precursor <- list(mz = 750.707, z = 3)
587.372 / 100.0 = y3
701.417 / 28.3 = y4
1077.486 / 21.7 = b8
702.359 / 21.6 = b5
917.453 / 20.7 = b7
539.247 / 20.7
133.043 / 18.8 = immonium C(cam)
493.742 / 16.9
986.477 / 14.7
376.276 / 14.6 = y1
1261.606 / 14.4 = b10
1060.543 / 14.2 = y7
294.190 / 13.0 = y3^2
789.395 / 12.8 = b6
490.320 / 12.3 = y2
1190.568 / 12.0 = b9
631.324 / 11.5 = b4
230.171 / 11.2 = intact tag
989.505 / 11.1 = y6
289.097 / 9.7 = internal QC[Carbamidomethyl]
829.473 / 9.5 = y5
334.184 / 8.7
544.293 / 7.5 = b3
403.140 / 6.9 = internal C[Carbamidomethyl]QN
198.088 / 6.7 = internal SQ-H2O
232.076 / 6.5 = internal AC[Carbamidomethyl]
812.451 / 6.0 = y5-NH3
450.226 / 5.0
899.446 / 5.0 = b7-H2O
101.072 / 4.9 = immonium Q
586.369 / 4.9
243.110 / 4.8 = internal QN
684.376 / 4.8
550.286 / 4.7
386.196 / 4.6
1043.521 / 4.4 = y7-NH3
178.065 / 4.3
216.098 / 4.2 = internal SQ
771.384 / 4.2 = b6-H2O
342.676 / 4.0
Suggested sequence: [TMT6plex]-NEASASQC[Carbamidomethyl]IAC[Carbamidomethyl]QNPNK[TMT6plex]
Posterior probability: 99%
PTMs: a TMT 6/10/11-plex tag on the N-terminus, carbamidomethylation on C8, carbamidomethylation on C11 and a TMT 6/10/11-plex tag on K16; Formula: C85[13C]8H154N26[15N]2O32S2; Theoretical neutral mass: 2249.0934 Da; Explained intensity: 82%; Bond coverage: 13 of 15; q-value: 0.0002; From protein: E3 SUMO-protein ligase RanBP2 (Ranbp2, A0A8I5YC36); Location: 1609-1624; Species: Rattus norvegicus; Order taken from the database: N1-A3

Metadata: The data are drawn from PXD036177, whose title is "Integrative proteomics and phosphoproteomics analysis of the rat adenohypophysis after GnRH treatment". The sample was obtained from Rattus norvegicus. Sample details: material: adenohypophysis; multiplexed conditions: negative control and GnRH (gonadorelin) treated. Proteins were proteolysed with trypsin. Acquisition: HCD on Q Exactive HF.